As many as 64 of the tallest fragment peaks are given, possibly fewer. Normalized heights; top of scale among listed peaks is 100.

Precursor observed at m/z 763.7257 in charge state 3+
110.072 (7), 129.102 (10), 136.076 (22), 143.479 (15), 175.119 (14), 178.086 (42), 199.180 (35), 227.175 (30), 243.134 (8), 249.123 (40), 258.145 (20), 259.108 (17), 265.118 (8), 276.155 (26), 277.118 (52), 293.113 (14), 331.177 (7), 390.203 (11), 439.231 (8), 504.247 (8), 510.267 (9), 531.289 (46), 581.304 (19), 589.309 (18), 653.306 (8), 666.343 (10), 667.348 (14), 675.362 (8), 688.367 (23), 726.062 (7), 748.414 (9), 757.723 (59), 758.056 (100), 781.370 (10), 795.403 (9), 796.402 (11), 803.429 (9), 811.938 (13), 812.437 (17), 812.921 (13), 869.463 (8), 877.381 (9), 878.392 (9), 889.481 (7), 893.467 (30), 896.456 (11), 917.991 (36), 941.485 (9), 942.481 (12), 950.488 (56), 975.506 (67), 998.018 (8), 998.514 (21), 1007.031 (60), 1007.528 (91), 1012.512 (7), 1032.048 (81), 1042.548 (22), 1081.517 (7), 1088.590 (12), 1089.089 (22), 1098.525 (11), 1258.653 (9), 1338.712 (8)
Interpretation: [Acetyl]-YALNYQRPPLHIDKFDEK
Estimated probability: 75%
Neutral mass: 2288.155 Da
Annotated peaks: 276.155 y2; 666.343 y5; 781.370 y6; 1338.712 y11; 811.938 y13²⁺; 893.467 y14²⁺; 950.488 y15²⁺; 1007.031 y16²⁺; 1042.548 y17²⁺; 277.118 b2; 390.203 b3; 504.247 b4; 1258.653 b10; 129.102 y1-H2O; 258.145 y2-H2O; 803.429 y13-NH3²⁺; 998.018 y16-H2O²⁺; 259.108 b2-H2O; 941.485 b15-NH3²⁺; 998.514 b16-H2O²⁺; 178.086 a1; 249.123 a2; 757.723 prec-H2O³⁺; 758.056 prec-NH3³⁺; 110.072 H immonium; 136.076 Y immonium; 812.437 y13²⁺+i; 1007.528 y16²⁺+i

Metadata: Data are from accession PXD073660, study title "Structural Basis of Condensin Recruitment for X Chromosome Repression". Source species: Caenorhabditis elegans. Conditions of this sample: treatment: BS3 cross-linking; dose: 0.5 mM BS3; extract: in-gel trypsin digest of cross-linked bands. Proteins were proteolysed with trypsin. Instrument: Orbitrap Ascend.